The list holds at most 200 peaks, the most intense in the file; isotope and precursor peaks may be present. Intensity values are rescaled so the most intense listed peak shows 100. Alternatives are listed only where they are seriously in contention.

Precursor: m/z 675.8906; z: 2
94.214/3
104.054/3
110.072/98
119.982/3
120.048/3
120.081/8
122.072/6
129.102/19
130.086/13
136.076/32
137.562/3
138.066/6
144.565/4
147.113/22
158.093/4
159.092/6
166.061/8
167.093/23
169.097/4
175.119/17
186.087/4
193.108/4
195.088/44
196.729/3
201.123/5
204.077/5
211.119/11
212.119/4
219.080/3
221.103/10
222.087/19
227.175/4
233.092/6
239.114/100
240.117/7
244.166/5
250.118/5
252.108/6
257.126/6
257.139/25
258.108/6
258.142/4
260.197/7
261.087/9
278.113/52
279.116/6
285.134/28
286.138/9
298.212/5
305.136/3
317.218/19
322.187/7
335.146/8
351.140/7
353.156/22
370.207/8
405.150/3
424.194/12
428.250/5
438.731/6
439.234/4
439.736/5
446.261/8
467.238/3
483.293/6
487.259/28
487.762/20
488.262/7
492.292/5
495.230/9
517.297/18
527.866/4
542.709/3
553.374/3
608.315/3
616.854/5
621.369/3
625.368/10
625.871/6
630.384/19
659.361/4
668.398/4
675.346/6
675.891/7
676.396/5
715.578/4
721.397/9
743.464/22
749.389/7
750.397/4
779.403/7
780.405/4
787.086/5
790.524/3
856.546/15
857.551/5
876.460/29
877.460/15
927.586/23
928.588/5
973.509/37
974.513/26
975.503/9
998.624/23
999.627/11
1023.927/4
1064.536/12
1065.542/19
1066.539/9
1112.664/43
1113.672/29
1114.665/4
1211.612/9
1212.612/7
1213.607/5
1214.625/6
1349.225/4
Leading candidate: THNAALILAEGLK
Conf.: 99%
Mods: none
Elemental formula: C60H103N17O18
Precursor error: -0.0 ppm
Intensity explained: 49%
Cleavages seen: 12 of 12
Source protein: Glycine cleavage system P protein (gldc, A0A8C4I757)
Position in protein: 422-434
Taxon: Dicentrarchus labrax
Fragment ions: 239.114 (b2) | 110.072 (imm H) | 1112.664 (y11) | 1113.672 (y11 M+1) | 998.624 (y10) | 927.586 (y9) | 353.156 (b3) | 743.464 (y7) | 147.113 (y1) | 317.218 (y3) | 630.384 (y6) | 129.102 (y1-18) | 517.297 (y5) | 856.546 (y8) | 130.086 (y1-17) | 424.194 (b4) | 999.627 (y10 M+1) | 211.119 (a2) | 625.368 (y12(2+)) | 221.103 (b2-18) | 495.230 (b5) | 721.397 (b7) | 335.146 (b3-18) | 446.261 (y4) | 370.207 (int. NAAL) | 260.197 (y2) | 240.117 (b2 M+1) | 675.891 (precursor(2+)) | 252.108 (int. HN) | 258.108 (int. AEG) | 625.871 (y12(2+) M+1) | 257.126 (int. NAA) | 298.212 (int. ALI) | 428.250 (y4-18) | 857.551 (y8 M+1) | 676.396 (precursor(2+) M+1) | 928.588 (y9 M+1) | 616.854 (y12-17(2+)) | 158.093 (int. NA-28) | 186.087 (int. NA) | 1114.665 (y11 M+2) | 227.175 (int. LI) | 608.315 (b6) | 467.238 (a5)

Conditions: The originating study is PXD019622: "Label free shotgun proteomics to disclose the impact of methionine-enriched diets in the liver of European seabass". This sample is of Dicentrarchus labrax origin. The sample: material: liver; time: 85 days of feeding. Enzyme used for proteolysis: trypsin. Tandem mass spectra were obtained on Q Exactive.